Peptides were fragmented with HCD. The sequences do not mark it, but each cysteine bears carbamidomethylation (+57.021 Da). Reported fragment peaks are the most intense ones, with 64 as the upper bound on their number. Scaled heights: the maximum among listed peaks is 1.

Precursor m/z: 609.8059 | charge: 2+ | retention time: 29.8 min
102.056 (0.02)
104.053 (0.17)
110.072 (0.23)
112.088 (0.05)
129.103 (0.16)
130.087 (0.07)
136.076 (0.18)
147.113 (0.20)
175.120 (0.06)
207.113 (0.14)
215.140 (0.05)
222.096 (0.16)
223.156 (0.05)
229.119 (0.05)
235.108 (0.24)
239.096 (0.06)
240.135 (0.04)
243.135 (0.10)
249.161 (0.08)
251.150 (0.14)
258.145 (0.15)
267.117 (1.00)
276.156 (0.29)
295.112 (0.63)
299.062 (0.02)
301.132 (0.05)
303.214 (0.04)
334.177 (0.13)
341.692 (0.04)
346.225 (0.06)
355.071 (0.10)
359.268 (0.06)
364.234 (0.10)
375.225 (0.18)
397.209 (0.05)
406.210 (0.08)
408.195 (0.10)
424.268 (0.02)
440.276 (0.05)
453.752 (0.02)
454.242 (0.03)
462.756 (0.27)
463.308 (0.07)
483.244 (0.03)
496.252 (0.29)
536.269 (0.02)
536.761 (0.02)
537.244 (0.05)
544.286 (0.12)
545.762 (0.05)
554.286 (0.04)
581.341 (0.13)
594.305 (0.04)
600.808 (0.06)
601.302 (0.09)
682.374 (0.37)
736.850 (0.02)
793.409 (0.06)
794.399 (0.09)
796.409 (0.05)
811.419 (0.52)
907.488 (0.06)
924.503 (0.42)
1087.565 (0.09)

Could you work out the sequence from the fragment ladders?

With m/z 609.8059 and charge 2+, the precursor has a neutral mass of 1217.597 Da.

y series read C-terminus first; origin at water plus a proton (19.018):
y1 147.113: +128.095 = K
y2 303.214: +156.101 = R
y3 440.276: +137.062 = H
y? 682.374: +242.098 = a mass that would fit N + Q
y? 811.419: +129.045 = E
y? 924.503: +113.084 = L/I
y? 1087.565: +163.062 = Y
The last y ion falls 131.04 short of MH+, which corresponds to M

The b ions, taken from the N-terminus, build up from a proton (1.007):
b2 295.112: +294.105 = a mass that would fit F + M(+15.99), or M + Y
b3 408.195: +113.083 = L/I
b4 537.244: +129.049 = E

These steps get as far as MYLE<gap 242.098>HRK, leaving the gaps open. Read L as L or I.

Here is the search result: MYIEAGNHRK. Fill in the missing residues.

- AGN: calculated 242.102, observed 242.098
Whole peptide: calculated 1217.598 Da, measured 1217.597.

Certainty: 99%
Ions assigned: y1 147.113, y2 303.214, y3 440.276, y6 682.374, y6(2+) 341.692, y7 811.419, y7(2+) 406.210, y8 924.503, y8(2+) 462.756, y9 1087.565, y9(2+) 544.286, b2 295.112, b3 408.195, b4 537.244, y1-H2O 129.103, y1-NH3 130.087, y7-H2O 793.409, y7-NH3 794.399, y7-H2O(2+) 397.209, y8-H2O(2+) 453.752, y8-NH3(2+) 454.242, a2 267.117, IE-CO internal 215.140, IE internal 243.135, immonium E 102.056, immonium M 104.053, immonium H 110.072, immonium R-NH3 112.088, immonium Y 136.076